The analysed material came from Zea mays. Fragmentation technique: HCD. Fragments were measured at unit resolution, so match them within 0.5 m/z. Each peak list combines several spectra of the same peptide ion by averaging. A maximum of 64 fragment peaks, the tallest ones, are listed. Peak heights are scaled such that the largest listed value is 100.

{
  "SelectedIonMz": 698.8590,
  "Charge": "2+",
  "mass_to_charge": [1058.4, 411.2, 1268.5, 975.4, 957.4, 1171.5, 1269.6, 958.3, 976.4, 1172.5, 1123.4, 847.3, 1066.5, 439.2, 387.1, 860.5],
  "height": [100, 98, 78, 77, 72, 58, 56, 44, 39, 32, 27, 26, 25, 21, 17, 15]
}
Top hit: KPLTGAYEDFQK
Confidence in the match: 99%
PTMs: none; Elemental formula: C64H97N15O20
Peak annotations: 860.5 b8+; 957.4 y8+; 958.3 y8+ isotope; 975.4 b9+; 976.4 b9+ isotope; 1058.4 y9+; 1171.5 y10+; 1172.5 y10+ isotope; 1268.5 y11+; 1269.6 y11+ isotope